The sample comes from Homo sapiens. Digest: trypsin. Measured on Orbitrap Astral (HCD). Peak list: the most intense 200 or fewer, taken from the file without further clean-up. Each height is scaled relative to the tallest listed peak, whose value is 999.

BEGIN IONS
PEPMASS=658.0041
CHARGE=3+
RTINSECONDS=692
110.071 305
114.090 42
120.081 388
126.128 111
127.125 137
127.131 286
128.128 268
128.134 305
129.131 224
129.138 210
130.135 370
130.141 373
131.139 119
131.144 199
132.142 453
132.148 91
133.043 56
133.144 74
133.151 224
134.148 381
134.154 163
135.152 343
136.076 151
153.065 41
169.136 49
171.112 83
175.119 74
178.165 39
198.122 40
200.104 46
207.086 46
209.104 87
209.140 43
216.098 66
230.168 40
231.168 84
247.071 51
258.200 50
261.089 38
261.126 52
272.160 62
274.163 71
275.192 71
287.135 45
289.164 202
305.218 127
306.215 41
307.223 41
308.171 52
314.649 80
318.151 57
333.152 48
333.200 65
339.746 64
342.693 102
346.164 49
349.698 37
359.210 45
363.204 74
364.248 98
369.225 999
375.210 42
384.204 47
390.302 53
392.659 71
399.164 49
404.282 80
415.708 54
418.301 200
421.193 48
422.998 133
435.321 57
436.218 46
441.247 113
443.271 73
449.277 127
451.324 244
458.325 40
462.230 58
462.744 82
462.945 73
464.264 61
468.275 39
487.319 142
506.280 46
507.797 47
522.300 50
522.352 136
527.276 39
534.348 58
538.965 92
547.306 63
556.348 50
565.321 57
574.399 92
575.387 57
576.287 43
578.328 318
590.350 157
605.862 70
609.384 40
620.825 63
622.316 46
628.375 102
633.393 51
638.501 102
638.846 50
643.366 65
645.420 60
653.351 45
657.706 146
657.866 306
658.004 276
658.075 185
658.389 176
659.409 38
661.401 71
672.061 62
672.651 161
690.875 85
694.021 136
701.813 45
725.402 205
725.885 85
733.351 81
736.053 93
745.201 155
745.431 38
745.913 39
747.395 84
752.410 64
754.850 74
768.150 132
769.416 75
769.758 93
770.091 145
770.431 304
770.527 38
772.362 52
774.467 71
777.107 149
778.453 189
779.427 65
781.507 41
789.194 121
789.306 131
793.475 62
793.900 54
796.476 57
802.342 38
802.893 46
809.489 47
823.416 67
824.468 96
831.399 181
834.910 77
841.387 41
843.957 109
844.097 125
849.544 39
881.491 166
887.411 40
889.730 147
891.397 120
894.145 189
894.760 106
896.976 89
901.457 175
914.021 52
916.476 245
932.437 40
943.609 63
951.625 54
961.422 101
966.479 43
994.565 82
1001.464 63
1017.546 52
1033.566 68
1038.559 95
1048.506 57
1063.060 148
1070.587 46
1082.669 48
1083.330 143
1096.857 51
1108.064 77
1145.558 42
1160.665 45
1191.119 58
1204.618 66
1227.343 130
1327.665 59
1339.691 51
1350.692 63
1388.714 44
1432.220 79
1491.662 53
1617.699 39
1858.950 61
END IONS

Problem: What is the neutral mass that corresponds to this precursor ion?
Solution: 1970.990 Da, obtained as 3 × (m/z − 1.00728).

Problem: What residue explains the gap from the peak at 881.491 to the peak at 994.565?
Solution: Between the peaks lies a gap of 113.074, matching leucine or isoleucine (L/I), for which the residue mass is 113.084.

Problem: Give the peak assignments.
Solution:
175.119 → y1
369.225 → y3
831.399 → y7
418.301 → b1
578.328 → b2
725.402 → b3
824.468 → b4
881.491 → b5
994.565 → b6
961.422 → y8-NH3
390.302 → a1
796.476 → a4
658.004 → parent+++
318.151 → GLM[Oxidation] internal
120.081 → imm. F
133.043 → imm. C(cam)
126.128 → tag reporter
127.125 → tag reporter
127.131 → tag reporter
128.128 → tag reporter
128.134 → tag reporter
129.131 → tag reporter
129.138 → tag reporter
130.135 → tag reporter
130.141 → tag reporter
131.139 → tag reporter
131.144 → tag reporter
132.142 → tag reporter
132.148 → tag reporter
133.144 → tag reporter
133.151 → tag reporter
134.148 → tag reporter
134.154 → tag reporter
135.152 → tag reporter

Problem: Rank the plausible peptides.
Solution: {"[TMTpro]-LC[Carbamidomethyl]FVGLM[Oxidation]SM[Oxidation]IDPPR": "very high, 99%"}